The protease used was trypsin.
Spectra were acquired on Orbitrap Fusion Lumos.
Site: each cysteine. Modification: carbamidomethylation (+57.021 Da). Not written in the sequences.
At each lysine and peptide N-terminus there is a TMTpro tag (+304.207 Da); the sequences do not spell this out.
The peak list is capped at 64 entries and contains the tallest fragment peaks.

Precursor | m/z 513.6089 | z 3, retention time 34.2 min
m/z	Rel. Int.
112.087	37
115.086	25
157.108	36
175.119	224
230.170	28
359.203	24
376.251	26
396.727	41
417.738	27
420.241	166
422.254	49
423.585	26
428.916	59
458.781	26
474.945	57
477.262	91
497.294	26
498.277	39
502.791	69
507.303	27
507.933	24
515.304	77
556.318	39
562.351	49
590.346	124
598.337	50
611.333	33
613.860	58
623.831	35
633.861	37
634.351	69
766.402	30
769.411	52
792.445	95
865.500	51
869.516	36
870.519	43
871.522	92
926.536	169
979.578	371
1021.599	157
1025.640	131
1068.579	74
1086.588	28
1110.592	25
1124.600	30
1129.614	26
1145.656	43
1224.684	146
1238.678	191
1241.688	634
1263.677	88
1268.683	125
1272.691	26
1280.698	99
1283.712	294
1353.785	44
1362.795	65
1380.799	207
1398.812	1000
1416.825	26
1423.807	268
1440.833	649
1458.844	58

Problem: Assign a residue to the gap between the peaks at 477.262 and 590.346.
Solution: They sit 113.084 apart, and that matches leucine or isoleucine (L/I) (residue mass 113.084).

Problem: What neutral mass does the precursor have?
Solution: Take the m/z, subtract 1.00728, multiply what remains by 3, and you get 1537.805 Da.

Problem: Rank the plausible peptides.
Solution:
1. DGLPRT[+79.9663]PSRR [secure, 99%]

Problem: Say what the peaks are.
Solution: [(175.12, "y1"), (926.54, "b6-H3PO4"), (420.24, "b1"), (1021.60, "y9-H3PO4"), (590.35, "b3"), (477.26, "b2"), (515.30, "y4"), (598.34, "y5-H3PO4"), (422.25, "b5++"), (562.35, "a3"), (498.28, "y4-NH3"), (112.09, "imm(R-NH3)"), (633.86, "b9-H3PO4++"), (157.11, "y1-H2O"), (497.29, "y4-H2O"), (507.93, "parent-NH3+++")]

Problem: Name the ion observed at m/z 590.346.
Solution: The m/z 590.346 peak is b3, meaning the first 3 residues (DGL), charge 1+.

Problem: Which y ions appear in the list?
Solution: y1 and y4.

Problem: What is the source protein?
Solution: Serine/arginine repetitive matrix protein 2 (Srrm2, Q8BTI8), residues 1385 to 1394.